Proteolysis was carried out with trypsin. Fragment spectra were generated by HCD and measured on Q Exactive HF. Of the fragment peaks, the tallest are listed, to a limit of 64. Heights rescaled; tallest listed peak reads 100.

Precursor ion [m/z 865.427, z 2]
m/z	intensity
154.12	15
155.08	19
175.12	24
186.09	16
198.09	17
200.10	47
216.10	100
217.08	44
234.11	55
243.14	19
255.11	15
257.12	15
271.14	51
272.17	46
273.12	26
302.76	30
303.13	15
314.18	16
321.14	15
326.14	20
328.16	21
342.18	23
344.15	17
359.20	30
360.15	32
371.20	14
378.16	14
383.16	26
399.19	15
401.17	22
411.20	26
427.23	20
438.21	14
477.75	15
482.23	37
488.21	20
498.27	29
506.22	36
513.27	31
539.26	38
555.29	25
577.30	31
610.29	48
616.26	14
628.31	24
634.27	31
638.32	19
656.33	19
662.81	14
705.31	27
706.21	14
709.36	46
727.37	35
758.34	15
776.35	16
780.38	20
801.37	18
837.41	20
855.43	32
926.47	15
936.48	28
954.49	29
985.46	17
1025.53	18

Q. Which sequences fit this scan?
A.
- AGAAAGTGAVAGVAAGAGAGSQS | secure, 99%

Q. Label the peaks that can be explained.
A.
- 234.11: y2 +QS
- 321.14: y3 +S
- 378.16: y4 +G
- 506.22: y6 +GA
- 634.27: y8 +GA
- 705.31: y9 +A
- 776.35: y10 +A
- 200.10: b3 +AGA
- 271.14: b4 +A
- 342.18: b5 +A
- 399.19: b6 +G
- 628.31: b9 +TGA
- 727.37: b10 +V
- 855.43: b12 +AG
- 954.49: b13 +V
- 1025.53: b14 +A
- 216.10: y2-H2O
- 217.08: y2-NH3
- 303.13: y3-H2O
- 360.15: y4-H2O
- 488.21: y6-H2O
- 616.26: y8-H2O
- 758.34: y10-H2O
- 985.46: y13-H2O
- 482.23: b7-H2O
- 539.26: b8-H2O
- 610.29: b9-H2O
- 709.36: b10-H2O
- 780.38: b11-H2O
- 837.41: b12-H2O
- 936.48: b13-H2O
- 243.14: a4
- 314.18: a5
- 371.20: a6
- 186.09: int GAG
- 255.11: int GSQ-H2O
- 257.12: int AGAG
- 273.12: int GSQ
- 344.15: int AGSQ